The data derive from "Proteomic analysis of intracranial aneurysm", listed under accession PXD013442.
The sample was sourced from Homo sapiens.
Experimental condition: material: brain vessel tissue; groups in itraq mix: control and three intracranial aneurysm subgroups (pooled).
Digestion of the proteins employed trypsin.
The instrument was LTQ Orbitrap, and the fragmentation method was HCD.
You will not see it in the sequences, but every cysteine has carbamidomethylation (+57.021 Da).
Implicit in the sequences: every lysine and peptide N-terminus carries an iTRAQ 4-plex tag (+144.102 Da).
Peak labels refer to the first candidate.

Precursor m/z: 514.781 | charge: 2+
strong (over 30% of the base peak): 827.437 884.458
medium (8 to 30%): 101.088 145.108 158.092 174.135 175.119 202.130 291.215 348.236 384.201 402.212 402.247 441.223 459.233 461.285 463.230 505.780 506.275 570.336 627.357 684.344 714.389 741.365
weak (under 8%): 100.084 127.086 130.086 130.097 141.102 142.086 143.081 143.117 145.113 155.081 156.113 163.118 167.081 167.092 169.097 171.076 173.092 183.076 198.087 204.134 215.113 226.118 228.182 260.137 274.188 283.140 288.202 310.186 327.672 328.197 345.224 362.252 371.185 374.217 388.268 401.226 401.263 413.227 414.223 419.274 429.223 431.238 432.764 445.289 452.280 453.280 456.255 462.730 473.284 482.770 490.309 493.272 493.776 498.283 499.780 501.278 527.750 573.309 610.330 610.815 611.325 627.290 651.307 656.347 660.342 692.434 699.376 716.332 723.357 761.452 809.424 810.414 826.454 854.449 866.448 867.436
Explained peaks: 127.086 -> int. GP-CO, 145.108 -> intact tag, 155.081 -> int. GP, 158.092 -> y1-NH3, 174.135 -> a1, 175.119 -> y1, 202.130 -> b1, 226.118 -> int. PQ, 283.140 -> int. GPQ, 288.202 -> y2, 328.197 -> y3-NH3, 345.224 -> y3, 374.217 -> a3, 384.201 -> b3-H2O, 402.212 -> b3, 414.223 -> y8^2, 431.238 -> a4, 441.223 -> b4-H2O, 456.255 -> y4-NH3, 459.233 -> b4, 473.284 -> y4, 505.780 -> p-H2O^2, 506.275 -> p-NH3^2, 570.336 -> y5, 610.330 -> y6-NH3, 627.357 -> y6, 656.347 -> a6, 684.344 -> b6, 714.389 -> y7, 723.357 -> b7-H2O, 741.365 -> b7, 809.424 -> y8-H2O, 810.414 -> y8-NH3, 826.454 -> a8, 827.437 -> y8, 854.449 -> b8
Best candidate: GP[Oxidation]SGPQGIR
Probability correct: 0.90
Next best: none in contention
PTMs: oxidation on P2; Chemical formula: C40[13C]3H73N14[15N]O14; Theoretical neutral mass: 1027.5532 Da; Bond coverage: 8 of 8; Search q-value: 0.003; Measured neutral mass: 1027.547 Da; Order not shown by the fragments: none